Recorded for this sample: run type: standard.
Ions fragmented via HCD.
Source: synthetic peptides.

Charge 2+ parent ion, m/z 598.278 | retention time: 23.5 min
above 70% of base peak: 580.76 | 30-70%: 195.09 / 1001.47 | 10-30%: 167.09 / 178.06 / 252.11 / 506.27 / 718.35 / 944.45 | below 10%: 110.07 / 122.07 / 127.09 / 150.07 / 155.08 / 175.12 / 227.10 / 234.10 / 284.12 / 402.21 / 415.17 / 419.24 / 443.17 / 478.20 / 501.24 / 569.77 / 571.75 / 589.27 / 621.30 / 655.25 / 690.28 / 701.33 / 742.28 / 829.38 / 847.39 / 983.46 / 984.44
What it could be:
* GHGPEPDSPFR (0.99)
Modified residues: none
Formula: C52H74N16O17
Theoretical neutral mass: 1194.5418 Da
Intensity explained: 66%
Bonds covered: 9 of 10
Order not fixed by the main ion series: P9-F10
Peak labels: 110.07 imm. H, 127.09 int(GP-CO), 155.08 int(GP), 167.09 a2, 175.12 y1, 195.09 b2, 227.10 int(PE), 234.10 b3-H2O, 252.11 b3, 284.12 int(GPE), 402.21 y3-NH3, 419.24 y3, 478.20 b5, 501.24 y9++, 506.27 y4, 569.77 y10++, 589.27 p-H2O++, 621.30 y5, 690.28 b7, 701.33 y6-NH3, 718.35 y6, 829.38 y7-H2O, 847.39 y7, 944.45 y8, 983.46 y9-H2O, 984.44 y9-NH3, 1001.47 y9